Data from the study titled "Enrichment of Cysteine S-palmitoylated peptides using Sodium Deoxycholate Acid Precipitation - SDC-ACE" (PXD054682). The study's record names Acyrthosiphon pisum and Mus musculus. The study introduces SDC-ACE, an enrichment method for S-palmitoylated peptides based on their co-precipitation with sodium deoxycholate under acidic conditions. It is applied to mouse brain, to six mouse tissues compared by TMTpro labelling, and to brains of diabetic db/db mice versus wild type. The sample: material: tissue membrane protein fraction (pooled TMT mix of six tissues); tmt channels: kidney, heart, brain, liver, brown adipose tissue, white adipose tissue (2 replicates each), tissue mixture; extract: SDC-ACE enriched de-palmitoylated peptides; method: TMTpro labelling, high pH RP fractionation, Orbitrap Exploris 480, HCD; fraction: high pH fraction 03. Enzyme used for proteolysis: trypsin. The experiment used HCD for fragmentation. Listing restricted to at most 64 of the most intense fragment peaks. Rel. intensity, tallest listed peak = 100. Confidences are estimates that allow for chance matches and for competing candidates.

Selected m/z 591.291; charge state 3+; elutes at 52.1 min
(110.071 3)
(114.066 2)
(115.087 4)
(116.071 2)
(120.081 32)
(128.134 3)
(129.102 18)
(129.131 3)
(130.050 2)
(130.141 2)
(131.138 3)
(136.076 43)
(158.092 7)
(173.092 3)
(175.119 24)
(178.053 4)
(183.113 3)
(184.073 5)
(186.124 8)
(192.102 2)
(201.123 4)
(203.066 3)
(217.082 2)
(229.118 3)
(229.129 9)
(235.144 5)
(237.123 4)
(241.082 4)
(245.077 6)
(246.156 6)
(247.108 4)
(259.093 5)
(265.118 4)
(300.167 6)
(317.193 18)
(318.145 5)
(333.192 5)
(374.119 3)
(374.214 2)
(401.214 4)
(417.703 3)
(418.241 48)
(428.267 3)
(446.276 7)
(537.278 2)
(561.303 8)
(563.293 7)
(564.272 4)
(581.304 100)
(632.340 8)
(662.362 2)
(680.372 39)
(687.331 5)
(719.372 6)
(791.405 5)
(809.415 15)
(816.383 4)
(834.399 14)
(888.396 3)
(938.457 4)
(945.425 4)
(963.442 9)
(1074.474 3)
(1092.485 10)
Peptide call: FGKLDASDEEVYTAAR
Chance of being right: 99%
Formula: C77H118N20O28; Calculated mass: 1770.8424 Da; Intensity explained: 87%; Bonds covered: 13 of 15; Protein: Mitochondrial potassium channel ATP-binding subunit (Abcb8, Q9CXJ4); Location: 553-568; Order not fixed by the main ion series: F1-K3
Peak annotations: y1 +R 175.12, y2 +A 246.16, y3 +A 317.19, y4 +T 418.24, y5 +Y 581.30, y6 +V 680.37, y7 +E 809.42, y8 +E 938.46, b3 +FGK 333.19, b4 +L 446.28, b5 +D 561.30, b6 +A 632.34, b7 +S 719.37, b8 +D 834.40, b8 2+ 417.70, b9 +E 963.44, b10 +E 1092.49, y1-NH3 158.09, y2-NH3 229.13, y3-NH3 300.17, y4-NH3 401.21, y5-H2O 563.29, y5-NH3 564.27, y6-H2O 662.36, y7-H2O 791.41, b4-H2O 428.27, b8-H2O 816.38, b9-H2O 945.43, b10-H2O 1074.47, TA internal 173.09, GK internal 186.12, LD-CO internal 201.12, SD internal 203.07, DE-CO internal 217.08, LD internal 229.12, YT-CO internal 237.12, EE-H2O internal 241.08, DE internal 245.08, YT-H2O internal 247.11, EE internal 259.09, YT internal 265.12, DEE internal 374.12, imm F 120.08, imm Y 136.08